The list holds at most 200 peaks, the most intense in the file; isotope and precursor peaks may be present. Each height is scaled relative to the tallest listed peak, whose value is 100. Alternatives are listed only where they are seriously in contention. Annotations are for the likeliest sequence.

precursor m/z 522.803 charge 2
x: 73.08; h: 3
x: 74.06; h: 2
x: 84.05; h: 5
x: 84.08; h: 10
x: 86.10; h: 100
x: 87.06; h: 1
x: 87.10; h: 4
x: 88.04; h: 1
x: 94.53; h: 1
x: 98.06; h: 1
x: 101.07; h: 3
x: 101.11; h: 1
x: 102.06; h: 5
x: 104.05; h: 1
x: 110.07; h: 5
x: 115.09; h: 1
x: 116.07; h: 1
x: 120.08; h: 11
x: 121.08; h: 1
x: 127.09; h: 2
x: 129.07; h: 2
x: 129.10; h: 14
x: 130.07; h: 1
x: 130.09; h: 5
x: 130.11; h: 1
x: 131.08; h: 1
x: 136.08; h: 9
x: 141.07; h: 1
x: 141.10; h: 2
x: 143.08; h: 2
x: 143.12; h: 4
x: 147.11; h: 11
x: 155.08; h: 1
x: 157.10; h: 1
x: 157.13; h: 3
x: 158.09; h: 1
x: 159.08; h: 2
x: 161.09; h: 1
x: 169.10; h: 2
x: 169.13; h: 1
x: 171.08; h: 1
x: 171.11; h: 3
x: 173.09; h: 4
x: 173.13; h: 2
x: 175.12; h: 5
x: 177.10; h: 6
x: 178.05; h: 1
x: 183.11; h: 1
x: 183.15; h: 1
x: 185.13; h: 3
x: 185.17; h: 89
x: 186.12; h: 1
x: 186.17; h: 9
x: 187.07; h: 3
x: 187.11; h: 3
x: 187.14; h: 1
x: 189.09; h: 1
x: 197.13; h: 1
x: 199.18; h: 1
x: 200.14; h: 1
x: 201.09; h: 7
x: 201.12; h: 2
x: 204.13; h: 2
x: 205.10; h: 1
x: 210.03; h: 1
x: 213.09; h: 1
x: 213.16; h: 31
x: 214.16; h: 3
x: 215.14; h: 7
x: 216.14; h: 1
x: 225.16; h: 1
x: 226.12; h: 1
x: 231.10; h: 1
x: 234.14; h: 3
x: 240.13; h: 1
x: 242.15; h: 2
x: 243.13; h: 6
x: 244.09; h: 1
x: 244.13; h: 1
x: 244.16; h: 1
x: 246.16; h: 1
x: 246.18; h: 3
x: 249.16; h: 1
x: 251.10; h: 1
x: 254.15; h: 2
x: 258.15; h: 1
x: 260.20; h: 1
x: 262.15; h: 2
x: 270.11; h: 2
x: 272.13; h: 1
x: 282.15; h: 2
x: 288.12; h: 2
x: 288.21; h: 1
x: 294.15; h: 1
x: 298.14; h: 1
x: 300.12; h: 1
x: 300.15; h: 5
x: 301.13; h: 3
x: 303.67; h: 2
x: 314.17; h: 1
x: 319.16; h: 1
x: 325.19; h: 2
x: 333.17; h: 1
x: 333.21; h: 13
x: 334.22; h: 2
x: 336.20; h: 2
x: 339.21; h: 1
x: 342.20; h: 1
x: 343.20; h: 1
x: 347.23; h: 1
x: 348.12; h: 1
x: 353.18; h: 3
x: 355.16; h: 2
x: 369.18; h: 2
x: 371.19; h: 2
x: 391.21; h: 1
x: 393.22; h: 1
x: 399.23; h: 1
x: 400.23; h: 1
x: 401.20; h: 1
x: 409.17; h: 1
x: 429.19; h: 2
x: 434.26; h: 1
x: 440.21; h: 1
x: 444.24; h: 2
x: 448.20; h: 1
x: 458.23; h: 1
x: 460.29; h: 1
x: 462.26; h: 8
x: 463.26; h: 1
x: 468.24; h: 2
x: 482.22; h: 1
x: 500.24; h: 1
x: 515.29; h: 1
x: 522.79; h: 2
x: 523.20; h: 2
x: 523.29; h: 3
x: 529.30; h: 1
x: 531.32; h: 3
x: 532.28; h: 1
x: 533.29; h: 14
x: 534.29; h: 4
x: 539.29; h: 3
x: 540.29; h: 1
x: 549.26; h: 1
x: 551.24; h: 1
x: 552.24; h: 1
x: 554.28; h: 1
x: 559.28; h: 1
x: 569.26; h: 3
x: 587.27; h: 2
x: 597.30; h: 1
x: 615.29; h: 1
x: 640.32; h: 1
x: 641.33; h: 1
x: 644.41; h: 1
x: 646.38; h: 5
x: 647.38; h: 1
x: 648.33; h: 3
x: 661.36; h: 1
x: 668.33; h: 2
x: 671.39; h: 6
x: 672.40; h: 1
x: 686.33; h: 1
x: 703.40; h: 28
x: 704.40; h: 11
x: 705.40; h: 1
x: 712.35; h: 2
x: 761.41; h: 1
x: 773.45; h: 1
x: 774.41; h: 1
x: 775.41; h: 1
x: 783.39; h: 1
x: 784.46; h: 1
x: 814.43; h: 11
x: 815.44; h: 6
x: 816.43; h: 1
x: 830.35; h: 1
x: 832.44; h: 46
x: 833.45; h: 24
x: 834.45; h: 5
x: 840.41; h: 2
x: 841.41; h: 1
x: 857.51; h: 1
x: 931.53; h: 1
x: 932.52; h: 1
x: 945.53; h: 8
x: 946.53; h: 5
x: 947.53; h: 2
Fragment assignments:
- y1, 147.11
- y2, 246.18
- y3, 333.21
- y4, 462.26
- y5, 533.29
- y6, 646.38
- y7, 703.40
- y8, 832.44
- y9, 945.53
- b2, 213.16
- b3, 342.20
- b4, 399.23
- y1-H2O, 129.10
- y1-NH3, 130.09
- y4-H2O, 444.24
- y5-H2O, 515.29
- y5-H2O(2+), 258.15
- y7-H2O(2+), 343.20
- y8-H2O, 814.43
- a2, 185.17
- int(GL-CO), 143.12
- int(LA-CO), 157.13
- int(EG-CO), 159.08
- int(SV-H2O), 169.10
- int(GL), 171.11
- int(AE-CO), 173.09
- int(LA), 185.13
- int(EG), 187.07
- int(SV), 187.11
- int(AE), 201.09
- int(LE-CO), 215.14
- int(GLA), 242.15
- int(LE), 243.13
- int(AES-H2O), 270.11
- int(LEG-H2O), 282.15
- int(AES), 288.12
- int(LEG), 300.15
- int(LAE), 314.17
- int(EGLA), 371.19
- int(LAES), 401.20
- imm(E-H2O), 84.05
- imm(K-NH3), 84.08
- imm(L/I), 86.10
- imm(K), 101.11
- imm(E), 102.06
- imm(L/I)+i, 87.10
- y1-H2O+i, 130.11
- a2+i, 186.17
- b2+i, 214.16
- int(LE-CO)+i, 216.14
- y3+i, 334.22
- y4+i, 463.26
- y5+i, 534.29
- y6+i, 647.38
- y7+i, 704.40
- y7+2i, 705.40
- y8-H2O+i, 815.44
- y8+i, 833.45
- y8+2i, 834.45
- y9+i, 946.53
- y9+2i, 947.53
Match: VLEGLAESVK
How sure: near certain
Modified residues: none; Molecular formula: C46H81N11O16; Calculated monoisotopic mass: 1043.5863 Da; Matched intensity: 76%; Bond coverage: 9 of 9; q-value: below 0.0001; Measured neutral mass: 1043.591 Da; Order not shown by the fragments: none
Probably mixed in: YHQVSLGADYSLSK [z=3] - y2 234.14, y3 347.23, b3 429.19, y4 434.26, b5 615.29, y6 712.35, y7 783.39, y8 840.41

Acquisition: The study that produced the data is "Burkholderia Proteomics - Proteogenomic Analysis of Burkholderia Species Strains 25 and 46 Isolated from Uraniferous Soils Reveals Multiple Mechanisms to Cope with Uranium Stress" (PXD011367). Sampled organism(s): Burkholderia sp. H5.7(2011). Two Burkholderia strains isolated from uranium-contaminated soil were grown in microcosms with or without uranyl nitrate to study how they cope with uranium stress. Cell proteomes from treated and untreated cultures at day 1, the time of maximum uranium depletion, were compared by label-free shotgun proteomics alongside genome sequencing. Sample conditions: strain: SRS-46; genome: SAMN08567954; material: cells; treatment: uranyl nitrate; dose: 1000 µM uranium; time: 1 day; medium: 4 M medium with 0.04% yeast extract. The proteins underwent trypsin digestion. The mass spectrometer used for acquisition was Q Exactive.